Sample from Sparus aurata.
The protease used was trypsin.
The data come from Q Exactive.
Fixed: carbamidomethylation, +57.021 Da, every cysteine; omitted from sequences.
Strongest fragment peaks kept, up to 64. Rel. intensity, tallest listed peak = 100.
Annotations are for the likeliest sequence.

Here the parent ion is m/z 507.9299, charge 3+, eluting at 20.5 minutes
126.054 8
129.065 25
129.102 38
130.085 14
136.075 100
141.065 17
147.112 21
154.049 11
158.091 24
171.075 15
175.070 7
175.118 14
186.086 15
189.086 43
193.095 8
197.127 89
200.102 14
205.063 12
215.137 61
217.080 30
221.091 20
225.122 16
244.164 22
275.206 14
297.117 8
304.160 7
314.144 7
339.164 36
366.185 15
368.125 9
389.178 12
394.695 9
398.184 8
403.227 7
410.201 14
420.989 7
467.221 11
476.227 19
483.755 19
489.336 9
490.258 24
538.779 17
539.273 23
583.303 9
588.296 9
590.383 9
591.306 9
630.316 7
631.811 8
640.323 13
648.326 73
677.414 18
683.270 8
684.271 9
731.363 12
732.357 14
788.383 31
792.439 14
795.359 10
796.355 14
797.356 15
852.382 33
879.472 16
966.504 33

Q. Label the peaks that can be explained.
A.
y1-H2O	129.102
y1-NH3	130.085
y1	147.112
a2	215.137
b2-H2O	225.122
y2	275.206
int(NAQ)	314.144
b3-H2O	339.164
b4-H2O	410.201
y9^2	483.755
y4	489.336
y10-H2O^2	538.779
y10-NH3^2	539.273
y11^2	583.303
y5	590.383
y12-NH3^2	631.811
y12^2	640.323
y6	677.414
y7	792.439
y8	879.472
y9	966.504

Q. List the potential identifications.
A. EINAQSSDSTTLKK
Chance of being right: 99%

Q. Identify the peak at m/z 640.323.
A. m/z 640.323: y12^2, the last 12 residues (NAQSSDSTTLKK), charge 2+.